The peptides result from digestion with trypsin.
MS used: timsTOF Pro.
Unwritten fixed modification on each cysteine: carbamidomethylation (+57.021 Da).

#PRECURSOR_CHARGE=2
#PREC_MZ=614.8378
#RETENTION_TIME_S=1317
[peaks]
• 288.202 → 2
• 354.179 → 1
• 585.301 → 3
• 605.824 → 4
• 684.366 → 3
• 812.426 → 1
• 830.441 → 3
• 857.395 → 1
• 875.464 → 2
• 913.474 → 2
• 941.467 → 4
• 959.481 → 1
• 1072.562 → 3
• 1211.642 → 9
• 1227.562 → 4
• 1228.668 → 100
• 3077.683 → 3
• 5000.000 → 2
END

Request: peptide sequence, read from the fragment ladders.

Converting the precursor at m/z 614.8378 (2+) to neutral mass gives 1227.661 Da.

The y ladder begins at 19.018 (water plus a proton) and is read from the C-terminus:
y2 288.202: +269.184 = maybe L/I + R; order not shown
y? 830.441: +542.239 = an unresolved gap
y? 959.481: +129.040 = E
y? 1072.562: +113.081 = L/I
Last y ion to whole peptide (MH+): 156.11 = R

b ladder from the N-terminus, baseline proton = 1.007:
b? 585.301: +584.294 = an unresolved gap
b? 684.366: +99.065 = V
b? 812.426: +128.060 = Q
b? 941.467: +129.041 = E
From: last b ion; to: whole peptide (MH+ - H2O); difference: 269.19 = maybe L/I + R; order not shown

The complement of y 830.441 lies 186.07 from b 585.301: maybe W, or A + D, or E + G; order not shown

Putting the steps together: RLE<gap 186.07>VQE<gap 269.184>. This is not a full sequence. Each L may be isoleucine.

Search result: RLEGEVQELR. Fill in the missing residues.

The gap of 186.07 is GE, calculated 186.064.
The gap of 269.184 is LR, calculated 269.185.
Total: 1227.657 Da calculated, 1227.661 Da from the precursor.

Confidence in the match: 0.99
Interpreted peaks: 288.202 y2 | 585.301 b5 | 605.824 precursor-H2O 2+ | 684.366 b6 | 812.426 b7 | 830.441 y7 | 913.474 a8 | 941.467 b8 | 959.481 y8 | 1072.562 y9 | 1228.668 precursor